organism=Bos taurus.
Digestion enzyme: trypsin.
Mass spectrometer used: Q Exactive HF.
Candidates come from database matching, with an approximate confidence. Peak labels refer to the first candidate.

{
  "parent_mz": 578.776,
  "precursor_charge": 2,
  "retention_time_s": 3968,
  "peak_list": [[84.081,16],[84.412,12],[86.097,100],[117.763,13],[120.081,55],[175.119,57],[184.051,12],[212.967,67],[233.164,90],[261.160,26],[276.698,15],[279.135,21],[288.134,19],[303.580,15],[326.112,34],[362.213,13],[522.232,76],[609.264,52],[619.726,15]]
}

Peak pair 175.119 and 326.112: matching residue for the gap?
The gap amounts to 150.993; the matching residue is cysteine (C) with trioxidation at residue mass 150.994.

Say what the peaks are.
86.097 is imm(L/I), 233.164 is a2, 522.232 is y4, 175.119 is y1, 120.081 is imm(F), 609.264 is y5, 326.112 is y2, 261.160 is b2, 288.134 is TW internal

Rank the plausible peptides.
FITWSPVC(+47.98)R (highly likely)

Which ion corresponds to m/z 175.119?
The annotation at m/z 175.119 is y1, which stands for the last residue (R), charge 1+.

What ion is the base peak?
Ion: imm(L/I). m/z: 86.097. Corresponds to the immonium ion of leucine or isoleucine.

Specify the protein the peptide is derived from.
Glutathione peroxidase 1 (GPX1, P00435), residues 152 to 160.

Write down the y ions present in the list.
y1, y2, y4 and y5.